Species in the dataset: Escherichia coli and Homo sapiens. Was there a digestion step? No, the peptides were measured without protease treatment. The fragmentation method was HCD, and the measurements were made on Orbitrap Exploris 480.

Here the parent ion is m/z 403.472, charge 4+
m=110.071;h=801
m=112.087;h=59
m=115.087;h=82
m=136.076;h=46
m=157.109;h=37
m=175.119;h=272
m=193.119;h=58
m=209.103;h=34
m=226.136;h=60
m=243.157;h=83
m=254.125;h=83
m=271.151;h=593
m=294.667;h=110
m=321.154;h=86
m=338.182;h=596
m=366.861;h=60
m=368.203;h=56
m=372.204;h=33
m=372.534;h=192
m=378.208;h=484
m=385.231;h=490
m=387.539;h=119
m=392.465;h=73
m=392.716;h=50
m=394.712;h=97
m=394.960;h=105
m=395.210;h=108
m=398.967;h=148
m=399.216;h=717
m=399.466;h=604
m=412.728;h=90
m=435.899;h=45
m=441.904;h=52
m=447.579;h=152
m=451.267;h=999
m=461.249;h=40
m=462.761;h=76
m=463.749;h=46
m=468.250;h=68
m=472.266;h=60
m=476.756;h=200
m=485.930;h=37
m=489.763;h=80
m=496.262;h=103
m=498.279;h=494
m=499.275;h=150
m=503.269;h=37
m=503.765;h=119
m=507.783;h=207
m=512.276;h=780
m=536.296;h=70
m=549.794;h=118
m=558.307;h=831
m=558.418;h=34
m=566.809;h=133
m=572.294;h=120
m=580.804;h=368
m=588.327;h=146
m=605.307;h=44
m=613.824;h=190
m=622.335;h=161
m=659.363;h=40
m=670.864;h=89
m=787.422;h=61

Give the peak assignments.
* 175.119 = y1+ +R
* 338.182 = y2+ +Y
* 451.267 = y3+ +L
* 226.136 = y3++
* 588.327 = y4+ +H
* 294.667 = y4++
* 659.363 = y5+ +A
* 787.422 = y6+ +Q
* 472.266 = y7++ +R
* 507.783 = y8++ +A
* 558.307 = y9++ +T
* 622.335 = y10++ +Q
* 670.864 = y11++ +P
* 447.579 = y11+++
* 271.151 = b2+ +RN
* 368.203 = b3+ +P
* 496.262 = b4+ +Q
* 412.728 = b7++ +TAR
* 476.756 = b8++ +Q
* 512.276 = b9++ +A
* 580.804 = b10++ +H
* 387.539 = b10+++
* 157.109 = y1-H2O+
* 321.154 = y2-NH3+
* 463.749 = y7-NH3++
* 499.275 = y8-NH3++
* 549.794 = y9-NH3++
* 613.824 = y10-NH3++
* 254.125 = b2-NH3+
* 503.269 = b9-H2O++
* 503.765 = b9-NH3++
* 572.294 = b10-NH3++
* 243.157 = a2+
* 398.967 = precursor-H2O++++
* 399.216 = precursor-NH3++++
* 209.103 = int(AH)
* 110.071 = imm(H)
* 112.087 = imm(R-NH3)
* 136.076 = imm(Y)
* 399.466 = precursor-NH3++++ M+1

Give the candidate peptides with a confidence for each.
RNPQTARQAHLYR [confident]

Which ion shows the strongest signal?
Peak at m/z 451.267, assigned y3+: the last 3 residues (LYR), charge 1+.

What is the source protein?
Pyruvate kinase PKM (PKM, P14618, Homo sapiens), residues 455 to 467.